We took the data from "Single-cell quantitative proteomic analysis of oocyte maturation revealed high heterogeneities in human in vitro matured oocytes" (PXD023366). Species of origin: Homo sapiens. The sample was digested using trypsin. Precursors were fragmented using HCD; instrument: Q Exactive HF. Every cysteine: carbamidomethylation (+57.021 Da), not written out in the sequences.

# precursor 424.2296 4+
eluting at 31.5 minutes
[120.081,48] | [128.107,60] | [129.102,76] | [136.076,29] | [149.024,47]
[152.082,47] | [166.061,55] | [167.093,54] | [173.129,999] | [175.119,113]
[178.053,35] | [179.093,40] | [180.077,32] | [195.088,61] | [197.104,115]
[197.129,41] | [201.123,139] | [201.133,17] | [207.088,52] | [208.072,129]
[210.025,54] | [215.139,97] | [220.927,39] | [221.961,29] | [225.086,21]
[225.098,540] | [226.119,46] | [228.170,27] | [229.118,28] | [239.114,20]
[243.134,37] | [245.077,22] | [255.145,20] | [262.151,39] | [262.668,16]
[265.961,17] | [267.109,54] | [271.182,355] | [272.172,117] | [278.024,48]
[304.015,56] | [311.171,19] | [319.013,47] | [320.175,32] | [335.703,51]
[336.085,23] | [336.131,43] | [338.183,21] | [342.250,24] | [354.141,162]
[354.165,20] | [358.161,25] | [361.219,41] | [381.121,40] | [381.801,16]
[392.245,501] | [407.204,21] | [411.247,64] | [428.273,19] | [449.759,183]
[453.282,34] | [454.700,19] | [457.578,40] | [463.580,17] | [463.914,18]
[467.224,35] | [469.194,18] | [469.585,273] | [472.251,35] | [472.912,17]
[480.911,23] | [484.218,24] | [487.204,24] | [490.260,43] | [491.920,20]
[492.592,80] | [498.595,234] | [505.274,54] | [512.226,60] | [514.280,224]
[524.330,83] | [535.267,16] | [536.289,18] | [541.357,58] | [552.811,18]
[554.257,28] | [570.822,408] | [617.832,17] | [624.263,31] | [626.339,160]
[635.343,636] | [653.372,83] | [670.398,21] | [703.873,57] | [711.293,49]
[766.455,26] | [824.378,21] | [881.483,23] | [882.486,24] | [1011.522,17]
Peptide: SLSHELEDLEIRPR
Confidence in the match: very strong
Chemical formula: C72H120N22O25
Calculated monoisotopic mass: 1692.8795 Da
Precursor mass error: +5.8 ppm
Explained intensity: 76%
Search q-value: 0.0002
Source protein: Oocyte-secreted protein 4A (OOSP4A, A0A2R8YFL7)
Protein positions: 143-156
Protein's organism: Homo sapiens
Neutral mass: 1692.889 Da
Stretches of unproven order: none
Annotated peaks: 175.12 y1, 272.17 y2, 428.27 y3, 541.36 y4, 271.18 y4++, 670.40 y5, 335.70 y5++, 392.25 y6++, 449.76 y7++, 514.28 y8++, 570.82 y9++, 635.34 y10++, 703.87 y11++, 469.59 y11+++, 498.60 y12+++, 536.29 y13+++, 201.12 b2, 554.26 b5, 255.15 y2-NH3, 411.25 y3-NH3, 524.33 y4-NH3, 262.67 y4-NH3++, 653.37 y5-NH3, 766.46 y6-NH3, 881.48 y7-NH3, 505.27 y8-H2O++, 626.34 y10-H2O++, 407.20 b4-H2O, 173.13 a2, 197.10 int. SH-CO, 207.09 int. SH-H2O, 215.14 int. EL-CO, 225.10 int. SH, 229.12 int. DL, 239.11 int. HE-CO, 243.13 int. EL, 245.08 int. ED, 267.11 int. HE, 336.13 int. SHE-H2O, 338.18 int. LSH, 354.14 int. SHE, 358.16 int. LED, 467.22 int. LSHE, 487.20 int. ELED, 882.49 y7-NH3 iso1